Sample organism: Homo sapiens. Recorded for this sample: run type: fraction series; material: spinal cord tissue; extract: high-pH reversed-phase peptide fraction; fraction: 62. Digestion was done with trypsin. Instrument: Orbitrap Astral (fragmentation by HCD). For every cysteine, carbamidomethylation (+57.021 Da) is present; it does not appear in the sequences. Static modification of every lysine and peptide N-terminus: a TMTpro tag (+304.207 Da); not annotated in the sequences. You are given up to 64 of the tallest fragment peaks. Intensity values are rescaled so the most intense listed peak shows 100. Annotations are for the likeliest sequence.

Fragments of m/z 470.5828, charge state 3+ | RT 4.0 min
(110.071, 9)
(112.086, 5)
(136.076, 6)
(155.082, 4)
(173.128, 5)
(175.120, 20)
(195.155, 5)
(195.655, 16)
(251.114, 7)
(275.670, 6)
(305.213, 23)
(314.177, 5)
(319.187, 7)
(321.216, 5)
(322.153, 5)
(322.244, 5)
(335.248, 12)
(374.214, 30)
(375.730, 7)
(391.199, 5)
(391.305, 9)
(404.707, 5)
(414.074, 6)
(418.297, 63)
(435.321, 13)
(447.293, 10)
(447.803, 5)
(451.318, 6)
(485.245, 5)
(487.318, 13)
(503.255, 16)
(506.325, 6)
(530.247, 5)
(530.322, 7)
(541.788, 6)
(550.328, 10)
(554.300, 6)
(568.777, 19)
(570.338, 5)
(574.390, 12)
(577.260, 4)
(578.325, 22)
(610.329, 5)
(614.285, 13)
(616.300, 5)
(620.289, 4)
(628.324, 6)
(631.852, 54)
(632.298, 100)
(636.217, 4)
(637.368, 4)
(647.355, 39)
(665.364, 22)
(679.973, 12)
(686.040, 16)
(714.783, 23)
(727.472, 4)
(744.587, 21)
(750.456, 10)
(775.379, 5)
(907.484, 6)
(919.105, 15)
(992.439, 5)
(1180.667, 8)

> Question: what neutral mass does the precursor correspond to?
Applying (m/z − 1.00728) × 3 yields 1408.727 Da.

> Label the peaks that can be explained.
* 175.120 = y1 +R
* 374.214 = y3 +AQ
* 503.255 = y4 +E
* 632.298 = y5 +E
* 992.439 = y8 +CSL
* 418.297 = b1 +L
* 578.325 = b2 +C
* 665.364 = b3 +S
* 907.484 = b5 +LE
* 485.245 = y4-H2O
* 614.285 = y5-H2O
* 647.355 = b3-H2O
* 550.328 = a2
* 637.368 = a3
* 112.086 = imm(R-NH3)
* 305.213 = intact tag

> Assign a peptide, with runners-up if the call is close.
  LCSLEEAQR [confident]

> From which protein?
Caspase-1 (CASP1, P29466), residues 135 to 143.

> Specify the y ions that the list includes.
y1, y3, y4, y5 and y8.